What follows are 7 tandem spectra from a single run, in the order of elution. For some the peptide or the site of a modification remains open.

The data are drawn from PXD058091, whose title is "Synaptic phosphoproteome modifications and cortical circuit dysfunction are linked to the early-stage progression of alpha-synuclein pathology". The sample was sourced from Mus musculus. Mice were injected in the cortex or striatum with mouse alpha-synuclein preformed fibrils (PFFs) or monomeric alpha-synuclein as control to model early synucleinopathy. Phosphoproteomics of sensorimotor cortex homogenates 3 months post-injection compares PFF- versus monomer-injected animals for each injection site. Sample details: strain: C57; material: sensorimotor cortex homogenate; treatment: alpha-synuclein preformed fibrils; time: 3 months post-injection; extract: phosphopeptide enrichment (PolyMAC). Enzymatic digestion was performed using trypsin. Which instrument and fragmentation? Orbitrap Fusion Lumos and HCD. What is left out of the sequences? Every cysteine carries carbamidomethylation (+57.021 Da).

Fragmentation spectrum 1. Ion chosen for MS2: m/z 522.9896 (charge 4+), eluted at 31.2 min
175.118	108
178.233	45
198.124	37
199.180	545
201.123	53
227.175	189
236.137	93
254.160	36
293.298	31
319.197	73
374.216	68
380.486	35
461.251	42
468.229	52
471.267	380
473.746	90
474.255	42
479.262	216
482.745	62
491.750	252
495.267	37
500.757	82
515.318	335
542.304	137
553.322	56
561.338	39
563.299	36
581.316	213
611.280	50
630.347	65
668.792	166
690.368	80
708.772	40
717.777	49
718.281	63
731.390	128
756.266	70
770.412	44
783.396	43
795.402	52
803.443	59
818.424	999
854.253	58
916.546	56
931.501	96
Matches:
1. RHSSLPTES[Phospho]DEDIAPAQR | 0.60
2. RHSSLPT[Phospho]ESDEDIAPAQR | 0.25
These differ only in where the modification sits.
What each peak is under the best match: 175.118 y1, 236.137 y4++, 374.216 y3, 468.229 b4, 471.267 y4, 542.304 y5, 553.322 a5, 563.299 b5-H2O, 581.316 b5, 611.280 b11-H3PO4++, 668.792 b12-H3PO4++, 708.772 b12-H2O++, 717.777 b12++, 718.281 b12++ isotope, 770.412 y7
Further peaks fit a co-eluting peptide: LLSTDPVTAK, charge 2, m/z 522.80; its peaks: 227.175 b2, 319.197 y3, 515.318 y5, 630.347 y6, 731.390 y7, 818.424 y8, 931.501 y9

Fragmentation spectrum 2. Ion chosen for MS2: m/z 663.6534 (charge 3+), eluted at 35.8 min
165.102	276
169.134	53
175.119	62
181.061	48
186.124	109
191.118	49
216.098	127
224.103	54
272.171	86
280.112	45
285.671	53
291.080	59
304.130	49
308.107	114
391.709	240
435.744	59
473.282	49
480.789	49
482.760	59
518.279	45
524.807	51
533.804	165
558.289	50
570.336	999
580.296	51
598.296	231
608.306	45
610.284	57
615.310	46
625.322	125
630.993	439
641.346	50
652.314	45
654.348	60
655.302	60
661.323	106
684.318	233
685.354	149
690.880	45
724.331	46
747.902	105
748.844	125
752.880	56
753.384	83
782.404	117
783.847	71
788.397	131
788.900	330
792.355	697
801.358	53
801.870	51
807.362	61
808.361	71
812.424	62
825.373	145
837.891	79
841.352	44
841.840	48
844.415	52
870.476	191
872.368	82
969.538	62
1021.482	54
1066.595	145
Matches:
1. S[Phospho]PTENVNTPVGKDPGLAGR | 0.95
2. SPT[Phospho]ENVNTPVGKDPGLAGR | 0.05
These differ only in where the modification sits.
What each peak is under the best match: 175.119 y1, 186.124 int. GK, 216.098 int. NT, 285.671 y6++, 435.744 y9++, 473.282 y5, 533.804 y11++, 570.336 y6, 610.284 b6-H3PO4, 630.993 precursor-H3PO4+++, 641.346 y13++, 655.302 int. PTENVN, 661.323 b13-H3PO4++, 685.354 y7, 690.880 y14++, 724.331 b7-H3PO4, 747.902 y15++, 812.424 y16++, 825.373 b8-H3PO4, 870.476 y9, 969.538 y10, 1021.482 b10-H3PO4, 1066.595 y11

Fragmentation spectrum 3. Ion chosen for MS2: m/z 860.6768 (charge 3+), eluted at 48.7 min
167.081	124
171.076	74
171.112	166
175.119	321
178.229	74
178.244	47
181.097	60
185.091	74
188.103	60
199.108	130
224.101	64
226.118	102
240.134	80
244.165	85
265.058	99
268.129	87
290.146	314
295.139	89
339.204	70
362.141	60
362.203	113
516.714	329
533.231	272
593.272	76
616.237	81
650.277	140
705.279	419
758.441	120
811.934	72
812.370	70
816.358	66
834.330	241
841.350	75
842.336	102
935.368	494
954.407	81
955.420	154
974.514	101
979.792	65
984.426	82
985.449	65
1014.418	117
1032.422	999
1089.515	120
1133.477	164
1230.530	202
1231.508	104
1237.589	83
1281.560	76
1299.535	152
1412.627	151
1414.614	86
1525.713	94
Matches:
1. QSYGES[Phospho]PQLLS[Phospho]PTPTEGDQDDR | 0.90
2. QS[Phospho]YGESPQLLS[Phospho]PTPTEGDQDDR | 0.10
These differ only in where the modification sits.
What each peak is under the best match: 171.112 int. PT-CO, 175.119 y1, 181.097 int. PT-H2O, 188.103 a2, 199.108 int. PT, 226.118 int. PQ, 265.058 int. S[Phospho]P, 290.146 y2, 339.204 int. PQL, 516.714 y9++, 533.231 y4, 650.277 y12-H3PO4++, 705.279 y6, 834.330 y7, 935.368 y8, 1014.418 y9-H2O, 1032.422 y9, 1133.477 y10, 1230.530 y11, 1299.535 y12-H3PO4, 1412.627 y13-H3PO4, 1525.713 y14-H3PO4

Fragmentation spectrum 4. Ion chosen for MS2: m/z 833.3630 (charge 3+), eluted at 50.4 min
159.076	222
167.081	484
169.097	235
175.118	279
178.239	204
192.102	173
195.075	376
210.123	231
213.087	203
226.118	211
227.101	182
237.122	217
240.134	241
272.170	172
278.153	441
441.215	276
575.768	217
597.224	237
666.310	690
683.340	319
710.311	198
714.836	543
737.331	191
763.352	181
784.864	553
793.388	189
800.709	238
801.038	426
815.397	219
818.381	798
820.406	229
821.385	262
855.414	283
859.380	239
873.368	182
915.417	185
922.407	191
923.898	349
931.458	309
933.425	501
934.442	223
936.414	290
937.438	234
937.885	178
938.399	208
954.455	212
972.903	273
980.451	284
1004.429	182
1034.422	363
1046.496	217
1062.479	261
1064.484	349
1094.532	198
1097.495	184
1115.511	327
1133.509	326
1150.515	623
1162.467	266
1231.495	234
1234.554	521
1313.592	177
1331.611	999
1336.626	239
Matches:
1. YT[Phospho]MSRSLDGASVSENHEIYMK | 0.60
2. YTMS[Phospho]RSLDGASVSENHEIYMK | 0.25
3. YTMSRS[Phospho]LDGASVSENHEIYMK | 0.15
These differ only in where the modification sits.
What each peak is under the best match: 278.153 y2, 441.215 y3, 575.768 y9++, 666.310 y5-NH3, 683.340 y5, 800.709 precursor-H3PO4+++, 801.038 precursor-H3PO4+++ isotope, 820.406 y6, 821.385 b7-H3PO4, 859.380 b16-H3PO4++, 923.898 b17-H3PO4++, 934.442 y7, 936.414 b8-H3PO4, 972.903 b17++, 980.451 b18-H3PO4++, 1064.484 b10-H3PO4, 1133.509 y9-NH3, 1150.515 y9, 1162.467 b10, 1231.495 b11-H2O, 1336.626 y11

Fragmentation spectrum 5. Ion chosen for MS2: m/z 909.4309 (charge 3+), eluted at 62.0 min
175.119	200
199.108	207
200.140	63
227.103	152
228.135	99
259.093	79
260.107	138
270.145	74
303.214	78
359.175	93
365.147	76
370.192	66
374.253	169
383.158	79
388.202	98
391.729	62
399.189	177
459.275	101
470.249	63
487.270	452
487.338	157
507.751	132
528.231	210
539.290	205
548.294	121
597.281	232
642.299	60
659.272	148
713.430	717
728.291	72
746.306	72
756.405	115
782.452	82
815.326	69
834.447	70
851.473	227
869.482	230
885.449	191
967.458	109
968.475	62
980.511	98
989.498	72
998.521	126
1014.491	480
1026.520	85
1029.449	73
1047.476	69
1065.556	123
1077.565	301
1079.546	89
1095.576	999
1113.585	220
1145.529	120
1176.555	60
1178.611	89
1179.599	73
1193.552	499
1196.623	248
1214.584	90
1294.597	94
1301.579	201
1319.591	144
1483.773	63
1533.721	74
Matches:
1. KMQVPTAEEMSSLTPESS[Phospho]PELAKR | 0.99
What each peak is: 175.119 y1, 199.108 int. PT, 200.140 int. AK, 227.103 int. PE, 228.135 int. QV, 259.093 int. EE, 260.107 int. MQ, 270.145 int. PTA, 303.214 y2, 359.175 int. MQV, 370.192 b3-H2O, 374.253 y3, 388.202 b3, 391.729 y7-H3PO4++, 399.189 int. PTAE, 459.275 a4, 470.249 b4-NH3, 487.270 b4, 487.338 y4, 507.751 b9++, 528.231 int. PTAEE, 548.294 y10-H3PO4++, 597.281 y10++, 659.272 int. PTAEEM, 713.430 y6, 756.405 b7, 782.452 y7-H3PO4, 869.482 y8-H3PO4, 885.449 b8, 967.458 y8, 998.521 y9-H3PO4, 1014.491 b9, 1095.576 y10-H3PO4, 1145.529 b10, 1193.552 y10, 1196.623 y11-H3PO4, 1294.597 y11, 1301.579 b12-H2O, 1319.591 b12, 1483.773 y14-H3PO4, 1533.721 b14

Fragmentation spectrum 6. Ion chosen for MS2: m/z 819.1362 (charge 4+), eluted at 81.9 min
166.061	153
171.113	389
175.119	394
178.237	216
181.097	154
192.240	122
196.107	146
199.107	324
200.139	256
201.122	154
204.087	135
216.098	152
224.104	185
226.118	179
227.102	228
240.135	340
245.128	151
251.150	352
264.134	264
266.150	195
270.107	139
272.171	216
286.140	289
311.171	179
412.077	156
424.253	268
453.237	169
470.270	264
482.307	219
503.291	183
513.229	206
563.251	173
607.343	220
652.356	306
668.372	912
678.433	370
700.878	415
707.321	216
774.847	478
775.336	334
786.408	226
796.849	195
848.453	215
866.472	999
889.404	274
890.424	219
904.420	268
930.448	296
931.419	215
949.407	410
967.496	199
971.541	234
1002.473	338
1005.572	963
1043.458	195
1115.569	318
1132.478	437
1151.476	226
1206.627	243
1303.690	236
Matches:
1. S[Phospho]PGAFDMSGVGGSLAESVGSPPPAATPTPTPPTR | 0.25
2. SPGAFDMSGVGGSLAESVGS[Phospho]PPPAATPTPTPPTR | 0.20
3. SPGAFDMSGVGGSLAES[Phospho]VGSPPPAATPTPTPPTR | 0.20
4. SPGAFDMSGVGGS[Phospho]LAESVGSPPPAATPTPTPPTR | 0.15
These differ only in where the modification sits.
What each peak is under the best match: 175.119 y1, 224.104 b3-H3PO4, 226.118 int. PGA, 240.135 int. PAA, 266.150 int. PPA, 470.270 y4, 652.356 y13++, 668.372 y6, 700.878 y14++, 848.453 y8-H2O, 866.472 y8, 1132.478 b13-H3PO4, 1303.690 y13

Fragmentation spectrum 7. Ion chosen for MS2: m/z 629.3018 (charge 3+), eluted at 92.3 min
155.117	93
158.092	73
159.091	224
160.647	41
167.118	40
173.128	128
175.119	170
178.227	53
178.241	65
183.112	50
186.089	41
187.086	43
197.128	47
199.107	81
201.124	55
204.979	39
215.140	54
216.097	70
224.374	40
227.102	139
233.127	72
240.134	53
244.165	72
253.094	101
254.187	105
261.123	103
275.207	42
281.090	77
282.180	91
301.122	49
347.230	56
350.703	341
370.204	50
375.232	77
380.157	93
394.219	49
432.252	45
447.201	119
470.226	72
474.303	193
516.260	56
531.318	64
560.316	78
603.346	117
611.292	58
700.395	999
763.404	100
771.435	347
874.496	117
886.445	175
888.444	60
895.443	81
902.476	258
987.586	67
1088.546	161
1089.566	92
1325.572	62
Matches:
1. S[Phospho]LVGTPYWMAPEVISR | 0.80
2. SLVGT[Phospho]PYWMAPEVISR | 0.20
These differ only in where the modification sits.
What each peak is under the best match: 158.092 y1-NH3, 159.091 imm. W, 173.128 int. IS-CO, 175.119 y1, 183.112 b2-H3PO4, 199.107 int. TP, 201.124 int. IS, 227.102 int. PE, 233.127 int. PY-CO, 253.094 a2, 261.123 int. PY, 281.090 b2, 282.180 b3-H3PO4, 350.703 y6++, 375.232 y3, 380.157 b3, 447.201 int. PYW, 474.303 y4, 603.346 y5, 700.395 y6, 771.435 y7, 886.445 b8-H3PO4, 902.476 y8, 1088.546 y9